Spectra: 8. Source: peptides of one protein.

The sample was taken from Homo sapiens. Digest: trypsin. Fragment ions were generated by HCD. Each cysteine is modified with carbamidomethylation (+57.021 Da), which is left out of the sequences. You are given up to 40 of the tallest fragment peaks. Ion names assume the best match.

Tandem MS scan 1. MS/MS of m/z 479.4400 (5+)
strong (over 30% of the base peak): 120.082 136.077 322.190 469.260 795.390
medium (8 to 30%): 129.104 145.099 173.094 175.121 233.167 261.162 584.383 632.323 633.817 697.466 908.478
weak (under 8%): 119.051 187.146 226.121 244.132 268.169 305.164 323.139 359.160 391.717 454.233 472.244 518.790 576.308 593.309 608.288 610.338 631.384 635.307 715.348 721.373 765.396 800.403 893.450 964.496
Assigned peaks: 175.121 y1 +R; 322.190 y2 +F; 469.260 y3 +F; 632.323 y4 +Y; 795.390 y5 +Y; 908.478 y6 +I; 518.790 y7(2+) +K; 576.308 y8(2+) +D; 633.817 y9(2+) +D; 715.348 y10(2+) +Y; 173.094 b2 +AT; 765.396 b7; 893.450 b8 +Q; 964.496 b9 +A; 305.164 y2-NH3; 268.169 b3-H2O; 145.099 a2; 244.132 int(DK); 359.160 int(DDK); 472.244 int(DDKI); 120.082 immonium F; 136.077 immonium Y
First choice: ATIVHQDQAYDDKIYYFFR, 99%

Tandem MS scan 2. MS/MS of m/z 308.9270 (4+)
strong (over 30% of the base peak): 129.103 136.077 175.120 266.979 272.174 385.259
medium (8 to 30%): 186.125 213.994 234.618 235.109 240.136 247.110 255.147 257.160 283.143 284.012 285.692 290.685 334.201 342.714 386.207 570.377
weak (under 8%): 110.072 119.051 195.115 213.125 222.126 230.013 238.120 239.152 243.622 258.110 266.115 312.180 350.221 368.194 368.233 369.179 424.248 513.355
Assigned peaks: 175.120 y1 +R; 272.174 y2 +P; 385.259 y3 +I; 513.355 y4 +K; 570.377 y5 +G; 285.692 y5(2+); 342.714 y6(2+) +N; 424.248 y7(2+) +Y; 257.160 b2 +KQ; 386.207 b3 +E; 255.147 y2-NH3; 368.233 y3-NH3; 334.201 y6-NH3(2+); 239.152 b2-H2O; 240.136 b2-NH3; 368.194 b3-H2O; 369.179 b3-NH3; 186.125 int(GK); 258.110 int(QE); 136.077 immonium Y
First choice: KQEYNGKIPR, 99%

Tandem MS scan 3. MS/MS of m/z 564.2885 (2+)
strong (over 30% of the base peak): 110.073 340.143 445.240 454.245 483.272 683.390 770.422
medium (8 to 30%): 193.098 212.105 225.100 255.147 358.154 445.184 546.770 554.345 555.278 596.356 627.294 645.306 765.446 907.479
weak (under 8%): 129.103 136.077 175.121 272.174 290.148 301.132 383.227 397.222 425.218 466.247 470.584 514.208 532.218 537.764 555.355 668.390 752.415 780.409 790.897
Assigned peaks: 175.121 y1 +R; 272.174 y2 +P; 483.272 y4 +PN; 596.356 y5 +L; 683.390 y6 +S; 770.422 y7 +S; 907.479 y8 +H; 454.245 y8(2+); 358.154 b3 +GYH; 445.184 b4 +S; 532.218 b5 +S; 645.306 b6 +L; 255.147 y2-NH3; 466.247 y4-NH3; 752.415 y7-H2O; 445.240 y8-H2O(2+); 340.143 b3-H2O; 514.208 b5-H2O; 627.294 b6-H2O; 193.098 a2; 555.278 precursor-H2O(2+); 212.105 int(PN); 225.100 int(HS); 301.132 int(YH); 425.218 int(HSSL); 110.073 immonium H; 136.077 immonium Y
First choice: GYHSSLPNPR, 99%

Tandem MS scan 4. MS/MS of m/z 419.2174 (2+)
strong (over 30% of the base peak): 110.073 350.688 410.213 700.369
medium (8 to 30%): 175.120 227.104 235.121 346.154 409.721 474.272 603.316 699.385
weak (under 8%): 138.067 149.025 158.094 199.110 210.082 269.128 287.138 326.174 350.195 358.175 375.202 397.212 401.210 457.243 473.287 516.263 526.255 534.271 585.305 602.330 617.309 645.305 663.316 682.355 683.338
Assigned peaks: 175.120 y1 +R; 375.202 y3 +AQ(+0.98); 474.272 y4 +V; 603.316 y5 +E; 700.369 y6 +P; 350.688 y6(2+); 235.121 b2 +HP; 534.271 b5 +EVA; 663.316 b6 +Q(+0.98); 158.094 y1-NH3; 287.138 y2-NH3; 358.175 y3-NH3; 457.243 y4-NH3; 585.305 y5-H2O; 682.355 y6-H2O; 683.338 y6-NH3; 346.154 b3-H2O; 516.263 b5-H2O; 645.305 b6-H2O; 410.213 precursor-H2O(2+); 199.110 int(PE-CO); 227.104 int(PE); 326.174 int(PEV); 397.212 int(PEVA); 526.255 int(PEVAQ(+0.98)); 110.073 immonium H
First choice: HPEVAQ(+0.98)R, 99%

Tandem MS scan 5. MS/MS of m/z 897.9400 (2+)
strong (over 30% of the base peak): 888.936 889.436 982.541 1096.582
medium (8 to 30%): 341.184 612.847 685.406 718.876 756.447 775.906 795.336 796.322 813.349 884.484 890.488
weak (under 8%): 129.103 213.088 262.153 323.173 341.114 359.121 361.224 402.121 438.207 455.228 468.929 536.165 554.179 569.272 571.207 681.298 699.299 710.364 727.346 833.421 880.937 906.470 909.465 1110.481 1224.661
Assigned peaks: 262.153 y2 +SR; 361.224 y3 +V; 685.406 y6 +PLN; 756.447 y7 +A; 982.541 y9 +PE; 1096.582 y10 +N; 1224.661 y11 +K; 612.847 y11(2+); 718.876 y13(2+) +PD; 775.906 y14(2+) +N; 833.421 y15(2+) +D; 359.121 b3 +EDN; 571.207 b5 +PD; 699.299 b6 +K; 813.349 b7 +N; 1110.481 b10 +PEA; 710.364 y13-NH3(2+); 341.114 b3-H2O; 554.179 b5-NH3; 681.298 b6-H2O; 795.336 b7-H2O; 796.322 b7-NH3; 888.936 precursor-H2O(2+); 889.436 precursor-NH3(2+); 213.088 int(PD); 341.184 int(PDK); 455.228 int(NPDK)
First choice: EDNPDKNPEAPLNVSR, 99%

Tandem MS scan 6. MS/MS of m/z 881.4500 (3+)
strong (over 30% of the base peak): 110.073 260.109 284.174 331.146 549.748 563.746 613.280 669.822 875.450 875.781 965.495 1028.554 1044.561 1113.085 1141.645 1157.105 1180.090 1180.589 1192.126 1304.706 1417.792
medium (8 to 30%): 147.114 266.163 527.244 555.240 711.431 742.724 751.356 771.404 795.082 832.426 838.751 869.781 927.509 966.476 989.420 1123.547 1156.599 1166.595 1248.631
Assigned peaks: 147.114 y1 +K; 284.174 y2 +H; 711.431 y6; 927.509 y8 +TD; 1028.554 y9 +T; 1141.645 y10 +L; 1304.706 y11 +Y; 1417.792 y12 +L; 1044.561 y18(2+); 1113.085 y19(2+) +H; 1156.599 y20(2+) +S; 771.404 y20(3+); 1192.126 y21(2+) +A; 795.082 y21(3+); 260.109 b2 +MQ; 331.146 b3 +A; 555.240 b5 +SH; 989.420 b9; 563.746 b10(2+) +H; 613.280 b11(2+) +V; 669.822 b12(2+) +L; 751.356 b13(2+) +Y; 1123.547 b20(2+); 1180.090 b21(2+) +I; 266.163 y2-H2O; 527.244 a5; 875.450 precursor-H2O(3+); 875.781 precursor-NH3(3+); 110.073 immonium H; 1157.105 y20(2+) isotope; 1180.589 b21(2+) isotope
First choice: MQASHGETFHVLYLTTDRGTIHK, 99%

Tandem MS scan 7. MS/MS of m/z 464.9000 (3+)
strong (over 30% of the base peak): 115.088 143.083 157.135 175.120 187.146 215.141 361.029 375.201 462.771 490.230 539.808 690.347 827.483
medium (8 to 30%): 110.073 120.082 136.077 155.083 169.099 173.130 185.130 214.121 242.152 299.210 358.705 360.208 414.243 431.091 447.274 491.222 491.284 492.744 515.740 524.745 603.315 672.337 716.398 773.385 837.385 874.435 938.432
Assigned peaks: 175.120 y1 +R; 375.201 y3 +AE; 490.230 y4 +D; 603.315 y5 +L; 690.347 y6 +S; 837.385 y7 +M(+15.99); 938.432 y8 +T; 143.083 b2 +AA; 214.121 b3 +A; 672.337 y6-H2O; 773.385 y7-CH4SO; 874.435 y8-CH4SO; 524.745 y9-H2O(2+); 115.088 a2; 157.135 int(AI-CO); 185.130 int(AI); 242.152 int(IQ)
First choice: AAAIQTM(+15.99)SLDAER, 99%

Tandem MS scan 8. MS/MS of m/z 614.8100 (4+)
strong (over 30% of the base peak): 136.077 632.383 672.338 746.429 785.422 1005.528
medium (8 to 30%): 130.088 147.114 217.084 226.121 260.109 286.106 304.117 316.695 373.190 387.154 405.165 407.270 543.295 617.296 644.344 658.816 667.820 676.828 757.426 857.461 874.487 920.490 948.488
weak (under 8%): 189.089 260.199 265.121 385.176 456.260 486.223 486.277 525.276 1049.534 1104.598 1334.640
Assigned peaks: 147.114 y1 +K; 260.199 y2 +I; 407.270 y3 +F; 632.383 y5 +PQ; 316.695 y5(2+); 746.429 y6 +N; 874.487 y7 +Q; 1005.528 y8 +M; 1104.598 y9 +V; 456.260 b4; 543.295 b5 +S; 672.338 b6 +E; 785.422 b7 +L; 948.488 b8 +Y; 1049.534 b9 +T; 525.276 b9(2+); 676.828 b12(2+) +SDT; 130.088 y1-NH3; 857.461 y7-NH3; 617.296 b11-H2O(2+); 1334.640 b12-H2O; 667.820 b12-H2O(2+); 644.344 a6; 757.426 a7; 920.490 a8; 189.089 int(TS); 217.084 int(ES); 226.121 int(PQ); 260.109 int(MQ); 265.121 int(YT); 286.106 int(TSD-H2O); 304.117 int(TSD); 373.190 int(PQF); 405.165 int(TSDT); 486.277 int(PQFI); 136.077 immonium Y
First choice: IRGESELYTSDTVMQNPQFIK, 99%

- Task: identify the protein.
  Semaphorin-7A (SEMA7A, O75326).

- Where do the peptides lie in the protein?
  KQEYNGKIPR (193-202), IRGESELYTSDTVMQNPQFIK (206-226), ATIVHQDQAYDDKIYYFFR (227-245), EDNPDKNPEAPLNVSR (246-261), GYHSSLPNPR (353-362), HPEVAQR (384-390), MQASHGETFHVLYLTTDRGTIHK (416-438), AAAIQTMSLDAER (462-474).

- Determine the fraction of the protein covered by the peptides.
  18%, that is 119 of 666 residues.